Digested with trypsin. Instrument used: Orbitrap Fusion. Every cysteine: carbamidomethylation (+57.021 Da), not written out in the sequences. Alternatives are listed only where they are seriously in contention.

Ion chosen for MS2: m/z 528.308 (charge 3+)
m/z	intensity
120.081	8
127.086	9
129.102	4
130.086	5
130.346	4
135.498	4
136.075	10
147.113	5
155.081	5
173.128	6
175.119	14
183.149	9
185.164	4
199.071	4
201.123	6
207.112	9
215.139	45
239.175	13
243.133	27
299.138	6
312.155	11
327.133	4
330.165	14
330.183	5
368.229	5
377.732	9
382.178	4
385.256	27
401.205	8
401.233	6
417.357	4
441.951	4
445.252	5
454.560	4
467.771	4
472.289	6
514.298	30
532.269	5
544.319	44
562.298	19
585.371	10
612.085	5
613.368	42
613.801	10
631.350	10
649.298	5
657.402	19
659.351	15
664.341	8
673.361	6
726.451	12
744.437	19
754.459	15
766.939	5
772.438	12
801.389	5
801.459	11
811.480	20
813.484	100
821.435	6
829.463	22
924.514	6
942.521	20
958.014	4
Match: LRYEPIGPLGAQLR
Estimated probability: 0.99
Modifications: none; Molecular formula: C72H119N21O19; Theoretical neutral mass: 1581.8991 Da; Share of listed intensity explained: 30%; Cleavages seen: 7 of 13; Residues the ladder does not order: L1-E4, G10-L13
Marked peaks:
175.119 → y1+
544.319 → y5+
657.402 → y6+
754.459 → y7+
377.732 → y7++
811.480 → y8+
562.298 → b4+
659.351 → b5+
330.183 → b5++
772.438 → b6+
829.463 → b7+
127.086 → b2-NH3++
744.437 → a6+
801.459 → a7+
136.075 → imm Y